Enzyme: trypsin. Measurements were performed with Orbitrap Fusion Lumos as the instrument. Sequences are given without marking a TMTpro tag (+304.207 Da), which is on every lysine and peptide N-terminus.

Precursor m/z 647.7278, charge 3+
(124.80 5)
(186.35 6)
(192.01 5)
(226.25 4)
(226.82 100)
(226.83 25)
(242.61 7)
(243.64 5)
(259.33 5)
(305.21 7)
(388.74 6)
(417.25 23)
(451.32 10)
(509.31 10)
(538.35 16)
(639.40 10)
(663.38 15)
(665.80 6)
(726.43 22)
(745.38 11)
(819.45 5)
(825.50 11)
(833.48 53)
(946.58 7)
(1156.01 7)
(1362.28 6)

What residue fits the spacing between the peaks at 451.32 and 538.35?
The gap is 87.03, which matches serine (S), residue mass 87.03.

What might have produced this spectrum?
VMAGLGIAVVSTSK (confident, 99%)

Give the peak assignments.
305.21 → cleaved tag
451.32 → y1
538.35 → y2
639.40 → y3
663.38 → b4
726.43 → y4
825.50 → y5
833.48 → b6

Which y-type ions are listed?
y1, y2, y3, y4 and y5.